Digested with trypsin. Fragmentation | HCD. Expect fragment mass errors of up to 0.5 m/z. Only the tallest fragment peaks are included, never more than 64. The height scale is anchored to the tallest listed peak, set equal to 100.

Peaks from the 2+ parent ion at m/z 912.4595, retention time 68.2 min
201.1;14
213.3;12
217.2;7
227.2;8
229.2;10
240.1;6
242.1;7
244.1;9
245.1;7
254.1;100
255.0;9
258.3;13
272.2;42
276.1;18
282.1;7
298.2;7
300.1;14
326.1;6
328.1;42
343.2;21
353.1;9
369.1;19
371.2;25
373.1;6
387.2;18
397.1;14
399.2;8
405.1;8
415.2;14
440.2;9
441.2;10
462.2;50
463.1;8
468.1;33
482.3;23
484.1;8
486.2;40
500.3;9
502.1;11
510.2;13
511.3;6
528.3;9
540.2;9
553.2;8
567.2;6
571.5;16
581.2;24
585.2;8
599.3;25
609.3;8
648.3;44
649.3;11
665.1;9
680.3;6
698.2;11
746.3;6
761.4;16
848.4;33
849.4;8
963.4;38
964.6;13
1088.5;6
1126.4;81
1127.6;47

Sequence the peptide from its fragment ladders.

With a charge of 2+, the precursor at m/z 912.4595 amounts to 1822.904 Da as a neutral molecule.

y ladder (C-terminus first), start = water + proton (19.018):
y2 276.1: +257.1 = a gap consistent with A + W, or C(+57.02) + P, or E + K/Q, or R + T
y3 405.1: +129.0 = E
y4 462.2: +57.1 = G
y5 648.3: +186.1 = W
y6 761.4: +113.1 = L/I
y7 848.4: +87.0 = S
y8 963.4: +115.0 = D
y9 1126.4: +163.0 = Y
MH+ minus the last y ion: 697.5 = a gap (residues unknown)

From a start of one proton (1.007), the b ions read from the N-terminal end:
b(n) 272.2: +271.2 = a gap consistent with D + R
b(n) 371.2: +99.0 = V
b(n) 486.2: +115.0 = D
b(n) 599.3: +113.1 = L/I

From b 599.3, y 1126.4 and the neutral mass: 99.2 = V

From these steps alone: <gap 271.2>VDLVYDSLWGE<gap 257.1>. I and L are not distinguished.

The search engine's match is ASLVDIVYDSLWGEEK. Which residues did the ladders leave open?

271.2: ASL, 271.153 by calculation
257.1: EK, 257.138 by calculation
Calculated mass 1822.899 Da; observed 1822.904 Da.

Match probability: 0.99
Fragment assignments:
m/z 244.1: a3
m/z 254.1: b3-H2O
m/z 272.2: b3
m/z 276.1: y2
m/z 343.2: a4
m/z 353.1: b4-H2O
m/z 371.2: b4
m/z 387.2: y3-H2O
m/z 405.1: y3
m/z 462.2: y4
m/z 463.1: y4 isotope
m/z 482.3: y8²⁺
m/z 486.2: b5
m/z 581.2: b6-H2O
m/z 599.3: b6
m/z 648.3: y5
m/z 649.3: y5 isotope
m/z 680.3: b7-H2O
m/z 761.4: y6
m/z 848.4: y7
m/z 849.4: y7 isotope
m/z 963.4: y8
m/z 964.6: y8 isotope
m/z 1126.4: y9
m/z 1127.6: y9 isotope